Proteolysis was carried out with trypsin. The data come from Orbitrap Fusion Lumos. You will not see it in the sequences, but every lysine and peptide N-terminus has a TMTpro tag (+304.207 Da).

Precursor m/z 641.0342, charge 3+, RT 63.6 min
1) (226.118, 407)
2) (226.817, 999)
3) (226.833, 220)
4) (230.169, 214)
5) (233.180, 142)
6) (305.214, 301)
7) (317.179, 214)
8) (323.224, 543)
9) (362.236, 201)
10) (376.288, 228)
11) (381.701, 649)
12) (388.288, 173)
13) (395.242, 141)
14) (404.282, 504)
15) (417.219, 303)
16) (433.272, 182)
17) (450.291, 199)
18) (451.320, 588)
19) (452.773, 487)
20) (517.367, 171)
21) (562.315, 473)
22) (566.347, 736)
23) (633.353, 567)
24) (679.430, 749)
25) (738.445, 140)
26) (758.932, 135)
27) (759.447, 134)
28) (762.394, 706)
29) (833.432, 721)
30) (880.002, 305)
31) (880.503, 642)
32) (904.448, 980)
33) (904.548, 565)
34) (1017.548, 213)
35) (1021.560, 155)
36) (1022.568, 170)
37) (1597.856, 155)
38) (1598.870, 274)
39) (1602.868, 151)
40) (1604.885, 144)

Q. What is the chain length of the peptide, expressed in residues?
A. 13 amino acid residues.

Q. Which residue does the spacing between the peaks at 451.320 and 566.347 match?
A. Observed difference: 115.027. Matching residue: aspartate (D). Residue mass: 115.027.

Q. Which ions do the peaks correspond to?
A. 451.320 -> y1 +K; 566.347 -> y2 +D; 679.430 -> y3 +I; 904.548 -> y5 +PQ; 452.773 -> y5++; 362.236 -> b1 +G; 433.272 -> b2 +A; 562.315 -> b3 +E; 633.353 -> b4 +A; 762.394 -> b5 +E; 833.432 -> b6 +A; 1017.548 -> b8 +AI; 395.242 -> y4-H2O++; 226.118 -> PQ internal; 305.214 -> whole tag

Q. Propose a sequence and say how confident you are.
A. GAEAEAAIPQIDK
Certainty: 99%
Runners-up: none

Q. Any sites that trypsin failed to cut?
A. It has none.

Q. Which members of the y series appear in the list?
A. y1, y2, y3 and y5.

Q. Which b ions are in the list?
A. b1, b2, b3, b4, b5, b6 and b8.